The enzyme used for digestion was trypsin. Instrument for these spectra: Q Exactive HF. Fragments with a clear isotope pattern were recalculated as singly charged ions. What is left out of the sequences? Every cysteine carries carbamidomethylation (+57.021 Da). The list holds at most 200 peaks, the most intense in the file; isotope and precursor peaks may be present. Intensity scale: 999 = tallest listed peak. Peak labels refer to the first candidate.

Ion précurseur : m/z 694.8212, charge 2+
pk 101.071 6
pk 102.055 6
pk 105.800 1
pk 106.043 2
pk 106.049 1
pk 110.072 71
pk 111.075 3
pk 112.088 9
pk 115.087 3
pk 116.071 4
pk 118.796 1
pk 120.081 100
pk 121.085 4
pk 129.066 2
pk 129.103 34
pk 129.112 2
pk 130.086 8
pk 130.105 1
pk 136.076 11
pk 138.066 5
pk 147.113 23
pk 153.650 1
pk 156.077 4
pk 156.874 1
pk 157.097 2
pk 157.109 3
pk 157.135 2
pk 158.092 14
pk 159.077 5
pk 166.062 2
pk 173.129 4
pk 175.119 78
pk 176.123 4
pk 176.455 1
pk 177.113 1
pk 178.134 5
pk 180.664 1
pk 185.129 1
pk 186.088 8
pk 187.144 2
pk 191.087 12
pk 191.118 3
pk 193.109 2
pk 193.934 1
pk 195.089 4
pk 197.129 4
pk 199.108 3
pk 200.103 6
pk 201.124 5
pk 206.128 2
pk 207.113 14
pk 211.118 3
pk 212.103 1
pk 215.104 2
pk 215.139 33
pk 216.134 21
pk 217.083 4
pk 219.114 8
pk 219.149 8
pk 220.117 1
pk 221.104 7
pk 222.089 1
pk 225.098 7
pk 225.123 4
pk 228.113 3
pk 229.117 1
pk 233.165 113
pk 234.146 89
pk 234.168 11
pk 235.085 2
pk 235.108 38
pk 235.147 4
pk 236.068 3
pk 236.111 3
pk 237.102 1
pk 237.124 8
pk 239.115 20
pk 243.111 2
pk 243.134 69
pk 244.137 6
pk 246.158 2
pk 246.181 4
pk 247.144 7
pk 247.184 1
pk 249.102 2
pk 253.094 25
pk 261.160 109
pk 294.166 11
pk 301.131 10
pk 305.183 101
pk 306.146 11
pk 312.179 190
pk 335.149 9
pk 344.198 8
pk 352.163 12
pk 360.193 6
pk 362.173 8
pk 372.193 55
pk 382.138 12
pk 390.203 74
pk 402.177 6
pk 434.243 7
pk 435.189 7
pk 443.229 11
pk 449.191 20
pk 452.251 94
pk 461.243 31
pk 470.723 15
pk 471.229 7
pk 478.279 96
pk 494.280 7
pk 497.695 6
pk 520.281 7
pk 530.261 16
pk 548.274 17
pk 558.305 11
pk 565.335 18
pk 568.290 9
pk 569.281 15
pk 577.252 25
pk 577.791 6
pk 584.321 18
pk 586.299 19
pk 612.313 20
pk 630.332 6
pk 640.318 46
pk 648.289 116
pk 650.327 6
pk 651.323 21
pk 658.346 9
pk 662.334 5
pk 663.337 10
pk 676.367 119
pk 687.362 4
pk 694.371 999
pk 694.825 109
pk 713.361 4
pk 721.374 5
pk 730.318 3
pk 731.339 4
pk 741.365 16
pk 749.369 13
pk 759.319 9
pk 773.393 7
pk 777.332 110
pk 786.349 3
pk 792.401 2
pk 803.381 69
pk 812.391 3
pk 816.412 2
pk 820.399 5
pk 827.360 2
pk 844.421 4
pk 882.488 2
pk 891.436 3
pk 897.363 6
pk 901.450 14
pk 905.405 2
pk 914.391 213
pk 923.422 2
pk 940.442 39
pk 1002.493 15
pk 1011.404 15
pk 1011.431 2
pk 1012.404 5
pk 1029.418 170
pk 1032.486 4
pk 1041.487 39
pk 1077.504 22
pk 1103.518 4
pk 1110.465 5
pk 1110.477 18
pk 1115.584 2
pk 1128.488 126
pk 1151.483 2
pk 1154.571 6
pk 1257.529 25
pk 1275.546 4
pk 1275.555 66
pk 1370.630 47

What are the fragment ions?
y1 +R at 175.119 | y2 +C at 335.149 | y3 +N at 449.191 | y4 +Q at 577.252 | y5 +A at 648.289 | y6 +E at 777.332 | y7 +H at 914.391 | y8 +D at 1029.418 | y9 +V at 1128.488 | y10 +F at 1275.555 | b2 +LF at 261.160 | b5 +VDH at 612.313 | b6 +E at 741.365 | b7 +A at 812.391 | y1-18 at 157.109 | y1-17 at 158.092 | y6-18 at 759.319 | y7-17 at 897.363 | y8-18 at 1011.404 | y9-18 at 1110.477 | b8-17 at 923.422 | a2 at 233.165 | a5 at 584.321 | a6 at 713.361 | p^2 at 694.825 | AQ internal at 200.103 | VD internal at 215.104 | FV-28 internal at 219.149 | DH-28 internal at 225.098 | QN internal at 243.111 | FV internal at 247.144 | DH internal at 253.094 | VDH internal at 352.163 | FVD internal at 362.173 | DHE internal at 382.138 | immonium Q at 101.071 | immonium E at 102.055 | immonium H at 110.072 | immonium R-17 at 112.088 | immonium F at 120.081 | immonium R at 129.112 | immonium H iso1 at 111.075 | immonium F iso1 at 121.085 | y1 iso1 at 176.123 | a2 iso1 at 234.168 | y8-18 iso1 at 1012.404

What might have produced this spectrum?
LFVDHEAQNCR
Reliability: firm, 99%
Other possibilities: none found

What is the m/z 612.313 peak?
At m/z 612.313: b5, corresponding to the first 5 residues (LFVDH), charge 1+.

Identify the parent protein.
FeS cluster assembly protein SufD (sufD, A0ABY3Z9H1), residues 255 to 265.

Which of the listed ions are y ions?
y1, y2, y3, y4, y5, y6, y7, y8, y9 and y10.